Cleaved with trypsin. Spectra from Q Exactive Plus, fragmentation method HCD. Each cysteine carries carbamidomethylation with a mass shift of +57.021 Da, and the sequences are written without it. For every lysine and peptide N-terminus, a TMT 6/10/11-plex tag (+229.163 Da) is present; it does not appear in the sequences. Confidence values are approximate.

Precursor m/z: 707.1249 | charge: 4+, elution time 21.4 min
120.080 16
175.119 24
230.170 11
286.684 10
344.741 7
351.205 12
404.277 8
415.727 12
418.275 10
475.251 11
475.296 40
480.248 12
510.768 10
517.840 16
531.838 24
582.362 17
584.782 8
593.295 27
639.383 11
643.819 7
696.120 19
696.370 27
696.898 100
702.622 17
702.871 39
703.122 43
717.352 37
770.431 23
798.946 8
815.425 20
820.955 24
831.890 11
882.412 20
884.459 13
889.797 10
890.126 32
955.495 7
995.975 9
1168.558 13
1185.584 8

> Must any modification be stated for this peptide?
None to report.

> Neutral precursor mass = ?
By the relation M = (m/z − 1.00728) × 4, M is 2824.470 Da.

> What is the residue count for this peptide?
19 residues.

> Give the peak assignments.
y1 +R (175.119), y4++ +QIR (286.684), y5++ +E (351.205), y6++ +E (415.727), y7++ +E (480.248), y9 +PE (1185.584), y9++ (593.295), y10++ +T (643.819), y11++ +F (717.352), y13++ +ND (831.890), y14++ +T (882.412), y16++ +NI (995.975), b2++ +KT (344.741), b3++ +F (418.275), b4++ +N (475.296), b5++ +I (531.838), b6++ +T (582.362), b7++ +N (639.383), b8++ +D (696.898), b9++ +F (770.431), b10++ +T (820.955), b18+++ (884.459), y9-NH3 (1168.558), y9-NH3++ (584.782), p-H2O++++ (702.622), p-NH3++++ (702.871), imm F (120.080), cleaved tag (230.170), p-NH3++++ isotope (703.122)

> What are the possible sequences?
KTFNITNDFTPEEEEQIRR, probability 99%

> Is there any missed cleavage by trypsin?
Total missed: 2 (after K1 and R18).

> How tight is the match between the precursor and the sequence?
The error is -2.0 ppm, given a calculated m/z of 707.1263.